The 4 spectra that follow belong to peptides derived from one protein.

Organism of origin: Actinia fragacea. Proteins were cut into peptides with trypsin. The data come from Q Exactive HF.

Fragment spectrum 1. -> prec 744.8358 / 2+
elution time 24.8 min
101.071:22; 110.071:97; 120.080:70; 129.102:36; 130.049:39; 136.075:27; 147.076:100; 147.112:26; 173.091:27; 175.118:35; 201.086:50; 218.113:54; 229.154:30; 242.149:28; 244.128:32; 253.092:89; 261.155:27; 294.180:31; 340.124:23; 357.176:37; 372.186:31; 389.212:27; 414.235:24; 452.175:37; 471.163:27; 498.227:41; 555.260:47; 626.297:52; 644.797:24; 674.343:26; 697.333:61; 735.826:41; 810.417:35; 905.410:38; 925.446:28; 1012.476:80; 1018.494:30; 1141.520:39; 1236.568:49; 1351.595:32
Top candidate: HDSMIC[Carbamidomethyl]AGLDQGGK - 0.99
Interpreted peaks: 110.071 [Imm-H]; 253.092 [b2]; 1236.568 [y12]; 735.826 [p-H2O(2+)]; 905.410 [y9]; 357.176 [int LDQ]; 129.102 [y1-H2O]; 244.128 [y3-NH3]; 1351.595 [y13]; 372.186 [y4-NH3]; 1018.494 [y10]; 242.149 [int AGL]; 471.163 [b4]; 389.212 [y4]; 261.155 [y3]; 147.112 [y1]; 674.343 [y7]; 340.124 [b3]; 101.071 [Imm-Q]

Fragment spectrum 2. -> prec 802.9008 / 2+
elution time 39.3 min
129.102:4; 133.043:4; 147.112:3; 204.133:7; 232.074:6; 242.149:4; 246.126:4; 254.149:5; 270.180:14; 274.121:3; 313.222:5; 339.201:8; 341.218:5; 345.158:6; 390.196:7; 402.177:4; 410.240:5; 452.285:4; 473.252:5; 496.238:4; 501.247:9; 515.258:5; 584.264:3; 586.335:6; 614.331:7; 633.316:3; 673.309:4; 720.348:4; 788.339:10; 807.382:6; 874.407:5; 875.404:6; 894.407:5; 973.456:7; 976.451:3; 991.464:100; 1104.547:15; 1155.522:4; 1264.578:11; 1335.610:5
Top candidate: VGLAC[Carbamidomethyl]LPSSSGSVADGK - 0.99
Interpreted peaks: 991.464 [y11]; 1104.547 [y12]; 270.180 [b3]; 1264.578 [y13]; 501.247 [b5]; 973.456 [y11-H2O]; 390.196 [y4]; 614.331 [b6]; 204.133 [y2]; 586.335 [a6]; 232.074 [int AC[Carbamidomethyl]]; 345.158 [int LAC[Carbamidomethyl]]; 807.382 [y9]; 1335.610 [y14]; 473.252 [a5]; 894.407 [y10]; 313.222 [a4]; 341.218 [b4]; 242.149 [int GLA]; 129.102 [a2]; 496.238 [y11(2+)]; 402.177 [int GLAC[Carbamidomethyl]]; 133.043 [Imm-C(cam)]; 246.126 [int C[Carbamidomethyl]L-CO]; 720.348 [y8]; 274.121 [int C[Carbamidomethyl]L]; 147.112 [y1]; 633.316 [y7]

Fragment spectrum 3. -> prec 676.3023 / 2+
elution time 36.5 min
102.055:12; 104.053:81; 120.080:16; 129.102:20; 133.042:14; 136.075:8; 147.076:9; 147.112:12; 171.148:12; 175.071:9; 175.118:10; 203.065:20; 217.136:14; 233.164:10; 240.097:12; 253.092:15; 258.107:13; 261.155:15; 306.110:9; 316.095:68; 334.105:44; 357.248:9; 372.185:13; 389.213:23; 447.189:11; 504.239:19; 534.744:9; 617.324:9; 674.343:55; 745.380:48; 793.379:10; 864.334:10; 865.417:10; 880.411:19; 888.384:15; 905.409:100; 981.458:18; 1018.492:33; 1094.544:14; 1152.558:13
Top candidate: DSMIC[Carbamidomethyl]AGLDQGGK - 0.99
Interpreted peaks: 905.409 [y9]; 104.053 [Imm-M]; 316.095 [b3-H2O]; 674.343 [y7]; 745.380 [y8]; 334.105 [b3]; 1018.492 [y10]; 389.213 [y4]; 129.102 [y1-H2O]; 203.065 [b2]; 504.239 [y5]; 261.155 [y3]; 888.384 [y9-NH3]; 133.042 [Imm-C(cam)]; 372.185 [y4-NH3]; 147.112 [y1]; 447.189 [b4]; 175.071 [a2]; 306.110 [a3]; 617.324 [y6]

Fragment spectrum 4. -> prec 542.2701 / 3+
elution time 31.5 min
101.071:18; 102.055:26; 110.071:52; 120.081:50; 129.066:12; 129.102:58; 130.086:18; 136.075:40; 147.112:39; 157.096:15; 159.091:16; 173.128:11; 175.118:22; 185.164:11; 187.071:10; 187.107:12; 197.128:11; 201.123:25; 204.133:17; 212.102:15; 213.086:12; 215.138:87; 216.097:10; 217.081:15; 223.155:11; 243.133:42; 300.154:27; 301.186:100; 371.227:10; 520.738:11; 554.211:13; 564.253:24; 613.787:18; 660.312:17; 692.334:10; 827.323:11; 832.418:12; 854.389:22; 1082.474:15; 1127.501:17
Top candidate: LEGVVSWGHGC[Carbamidomethyl]AAPGK - 0.99
Interpreted peaks: 301.186 [y3]; 215.138 [a2]; 129.102 [y1-H2O]; 110.071 [Imm-H]; 243.133 [b2]; 147.112 [y1]; 300.154 [b3]; 102.055 [Imm-E]; 564.253 [y11(2+)]; 854.389 [y9]; 613.787 [y12(2+)]; 130.086 [y1-NH3]; 660.312 [y7]; 1127.501 [y11]; 204.133 [y2]; 159.091 [Imm-W]; 157.096 [int GV]; 187.107 [y2-NH3]; 520.738 [y10(2+)]; 187.071 [int EG]

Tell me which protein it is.
Uncharacterized protein LOC116301615 (LOC116301615, A0A6P8IID2, Actinia tenebrosa).